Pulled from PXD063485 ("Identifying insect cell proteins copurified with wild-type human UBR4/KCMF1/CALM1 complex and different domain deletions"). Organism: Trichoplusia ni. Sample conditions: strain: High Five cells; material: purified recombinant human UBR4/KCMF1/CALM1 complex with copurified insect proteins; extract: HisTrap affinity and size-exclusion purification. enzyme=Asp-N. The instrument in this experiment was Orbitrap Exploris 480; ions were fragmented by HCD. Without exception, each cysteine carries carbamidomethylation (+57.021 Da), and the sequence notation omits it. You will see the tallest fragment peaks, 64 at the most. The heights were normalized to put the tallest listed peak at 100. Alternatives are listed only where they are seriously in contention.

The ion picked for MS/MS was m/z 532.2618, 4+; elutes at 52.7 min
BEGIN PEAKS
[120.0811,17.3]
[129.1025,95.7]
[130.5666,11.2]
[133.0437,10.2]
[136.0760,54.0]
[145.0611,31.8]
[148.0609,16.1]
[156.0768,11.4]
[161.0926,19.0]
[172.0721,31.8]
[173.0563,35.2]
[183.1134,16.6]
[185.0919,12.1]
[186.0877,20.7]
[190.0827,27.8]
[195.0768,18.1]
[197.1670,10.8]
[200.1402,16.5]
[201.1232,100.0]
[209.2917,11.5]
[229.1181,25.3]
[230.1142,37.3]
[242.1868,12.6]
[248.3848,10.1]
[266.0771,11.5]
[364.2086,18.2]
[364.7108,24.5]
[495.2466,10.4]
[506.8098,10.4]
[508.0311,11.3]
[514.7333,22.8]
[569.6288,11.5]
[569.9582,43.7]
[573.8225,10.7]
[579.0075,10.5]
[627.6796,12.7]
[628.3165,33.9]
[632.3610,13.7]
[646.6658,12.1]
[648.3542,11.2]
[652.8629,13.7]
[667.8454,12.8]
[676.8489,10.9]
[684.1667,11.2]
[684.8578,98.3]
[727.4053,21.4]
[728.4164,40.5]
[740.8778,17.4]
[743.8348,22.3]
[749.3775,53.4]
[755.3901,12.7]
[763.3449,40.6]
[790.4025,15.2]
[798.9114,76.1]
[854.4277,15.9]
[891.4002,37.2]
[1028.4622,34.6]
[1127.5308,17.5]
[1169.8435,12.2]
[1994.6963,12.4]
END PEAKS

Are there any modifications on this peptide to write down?
Negative.

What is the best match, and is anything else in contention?
DGQTQVEIKVHQGEREMAA (0.99)

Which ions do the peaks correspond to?
y2 161.0926, y7 763.3449, y8 891.4002, y9 1028.4622, y9^2 514.7333, y10 1127.5308, y11^2 628.3165, y12^2 684.8578, y13^2 749.3775, y14^2 798.9114, b2 173.0563, y14-NH3^2 790.4025, y15-NH3^2 854.4277, a2 145.0611